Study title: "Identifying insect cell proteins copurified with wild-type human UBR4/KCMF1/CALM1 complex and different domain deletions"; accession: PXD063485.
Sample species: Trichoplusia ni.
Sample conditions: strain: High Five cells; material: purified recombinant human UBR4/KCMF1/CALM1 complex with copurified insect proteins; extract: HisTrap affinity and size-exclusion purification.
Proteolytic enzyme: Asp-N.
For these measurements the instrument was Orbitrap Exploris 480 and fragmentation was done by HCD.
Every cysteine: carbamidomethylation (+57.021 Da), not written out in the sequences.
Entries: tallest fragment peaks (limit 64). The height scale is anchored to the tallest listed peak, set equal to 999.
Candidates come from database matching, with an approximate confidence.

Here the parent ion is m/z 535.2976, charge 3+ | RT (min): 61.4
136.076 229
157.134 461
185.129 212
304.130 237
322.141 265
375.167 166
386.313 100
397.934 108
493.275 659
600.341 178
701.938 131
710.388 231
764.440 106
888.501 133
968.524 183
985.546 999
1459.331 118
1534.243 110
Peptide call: LAGYTLPLQRKDTQ (prob. 0.90)
Chemical formula: C71H118N20O22
Intensity explained: 82%
Bonds covered: 4 of 13
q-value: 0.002
Protein match: Ataxin-2-like protein (LOC113495904, A0A7E5VQT9)
Organism: Trichoplusia ni
Precursor neutral mass: 1602.871 Da
What each peak is:
m/z 136.076: imm(Y)
m/z 157.134: a2
m/z 185.129: b2
m/z 304.130: internal GYT-H2O
m/z 322.141: internal GYT
m/z 493.275: y8^2+
m/z 600.341: y10^2+
m/z 710.388: y12^2+
m/z 888.501: y7
m/z 968.524: y8-NH3
m/z 985.546: y8